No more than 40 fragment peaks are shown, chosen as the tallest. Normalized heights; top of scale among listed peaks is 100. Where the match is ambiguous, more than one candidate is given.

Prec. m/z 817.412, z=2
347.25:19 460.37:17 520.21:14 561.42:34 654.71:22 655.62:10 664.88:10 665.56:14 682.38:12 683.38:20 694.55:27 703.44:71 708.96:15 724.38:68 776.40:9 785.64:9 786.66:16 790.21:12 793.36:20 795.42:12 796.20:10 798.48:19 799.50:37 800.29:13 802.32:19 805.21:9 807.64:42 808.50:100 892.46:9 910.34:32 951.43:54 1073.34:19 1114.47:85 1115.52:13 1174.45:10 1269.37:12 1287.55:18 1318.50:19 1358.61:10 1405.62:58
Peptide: VESGFYQVYTLAEK
Conf.: 99%
Lower-ranked matches: none in contention
Formula: C76H112N16O24
Theoretical neutral mass: 1632.8035 Da
Bond coverage: 9 of 13
Measured neutral mass: 1632.809 Da
Order taken from the database: V1-E2, G4-F5, Q7-V8, E13-K14
Fragment assignments: {"precursor-H2O++": 808.50, "y9": 1114.47, "y12++": 703.44, "y6": 724.38, "y12": 1405.62, "y8": 951.43, "y5": 561.42, "b8": 910.34, "b7-H2O": 793.36, "b6": 683.38, "y11": 1318.50, "b9": 1073.34, "y3": 347.25, "b11": 1287.55, "y4": 460.37, "b5": 520.21, "y9 isotope": 1115.52, "b10": 1174.45, "b12": 1358.61, "b8-H2O": 892.46}

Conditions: Organisms in this study: Bathymodiolus thermophilus and Bathymodiolus azoricus. Sample conditions: material: gill tissue. Cleaved with trypsin. Fragment m/z values are accurate only to about 0.5.